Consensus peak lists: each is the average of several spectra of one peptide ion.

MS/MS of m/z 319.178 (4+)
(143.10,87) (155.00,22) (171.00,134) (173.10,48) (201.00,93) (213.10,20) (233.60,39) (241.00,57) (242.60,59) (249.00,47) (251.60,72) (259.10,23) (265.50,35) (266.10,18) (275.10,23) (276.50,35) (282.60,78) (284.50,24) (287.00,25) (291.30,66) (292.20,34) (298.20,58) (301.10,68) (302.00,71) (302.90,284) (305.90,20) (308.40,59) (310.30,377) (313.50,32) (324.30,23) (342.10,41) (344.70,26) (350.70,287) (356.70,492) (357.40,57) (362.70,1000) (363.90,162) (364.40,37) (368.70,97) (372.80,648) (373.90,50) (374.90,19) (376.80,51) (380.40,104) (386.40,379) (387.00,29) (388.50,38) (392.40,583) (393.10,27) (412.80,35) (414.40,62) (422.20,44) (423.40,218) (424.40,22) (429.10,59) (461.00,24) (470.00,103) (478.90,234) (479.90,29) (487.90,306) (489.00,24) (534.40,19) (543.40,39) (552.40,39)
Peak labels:
ion	m/z
y6++	372.80
y7++	423.40
y8++	487.90
y9+++	368.70
y10+++	392.40
b2+	171.00
b4+	429.10
y8-H2O++	478.90
a2+	143.10
Best match: VAEETPHLIHK
P(correct): 0.99
Other candidates: n/a
Calculated mass: 1272.6826 Da
Share of listed intensity explained: 32%
Backbone bonds with an ion: 5 of 10

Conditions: Biological source: Escherichia coli. The technique used to fragment the peptides was CID. Fragment m/z values are accurate only to about 0.5.